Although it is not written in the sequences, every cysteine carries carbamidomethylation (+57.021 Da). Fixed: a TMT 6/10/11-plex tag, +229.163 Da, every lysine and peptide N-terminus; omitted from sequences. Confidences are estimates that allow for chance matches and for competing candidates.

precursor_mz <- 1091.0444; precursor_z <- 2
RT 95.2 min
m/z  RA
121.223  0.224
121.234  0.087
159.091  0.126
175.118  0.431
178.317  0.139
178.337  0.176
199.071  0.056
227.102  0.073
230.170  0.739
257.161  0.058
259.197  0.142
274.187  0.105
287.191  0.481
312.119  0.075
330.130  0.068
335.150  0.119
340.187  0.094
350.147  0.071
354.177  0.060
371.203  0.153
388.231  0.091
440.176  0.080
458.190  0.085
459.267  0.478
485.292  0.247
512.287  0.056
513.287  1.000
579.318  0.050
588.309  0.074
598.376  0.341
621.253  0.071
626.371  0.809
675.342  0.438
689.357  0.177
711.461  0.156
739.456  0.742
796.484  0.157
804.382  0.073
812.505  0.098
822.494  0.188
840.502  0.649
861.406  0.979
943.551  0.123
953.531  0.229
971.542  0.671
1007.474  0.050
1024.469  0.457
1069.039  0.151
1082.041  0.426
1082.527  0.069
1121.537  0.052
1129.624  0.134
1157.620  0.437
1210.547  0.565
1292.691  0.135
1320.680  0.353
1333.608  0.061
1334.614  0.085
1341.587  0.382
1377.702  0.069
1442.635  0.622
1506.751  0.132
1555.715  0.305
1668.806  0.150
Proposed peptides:
- GPELLTMW[Oxidation]FGESEANVR 99%
Monoisotopic mass: 2180.0775 Da | Error: -1.5 ppm | Intensity explained: 81% | Cleavages seen: 14 of 16 | From protein: Transitional endoplasmic reticulum ATPase (VCP, P55072) | Protein positions: 544-560 | Order taken from the database: P2-E3, W8-F9
Fragment ions: y1 = 175.118; y2 = 274.187; y3 = 388.231; y4 = 459.267; y5 = 588.309; y6 = 675.342; y7 = 804.382; y8 = 861.406; y10 = 1210.547; y11 = 1341.587; y12 = 1442.635; y13 = 1555.715; y14 = 1668.806; b1 = 287.191; b3 = 513.287; b4 = 626.371; b5 = 739.456; b6 = 840.502; b7 = 971.542; b9 = 1320.680; b10 = 1377.702; b11 = 1506.751; y2-NH3 = 257.161; y3-NH3 = 371.203; b6-H2O = 822.494; b7-H2O = 953.531; a1 = 259.197; a3 = 485.292; a4 = 598.376; a5 = 711.461; a6 = 812.505; a7 = 943.551; a9 = 1292.691; parent-H2O^2+ = 1082.041; parent-NH3^2+ = 1082.527; internal PE = 227.102; internal PEL = 340.187; internal W[Oxidation]F = 350.147; W immonium = 159.091; tag ion = 230.170

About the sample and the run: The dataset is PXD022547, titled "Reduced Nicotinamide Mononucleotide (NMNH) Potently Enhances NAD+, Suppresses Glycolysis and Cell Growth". Origin (species): Homo sapiens. Recorded for this sample: material: cultured cells. Peptides were generated by digestion with trypsin. Instrument = Orbitrap Fusion Lumos; fragmentation = HCD.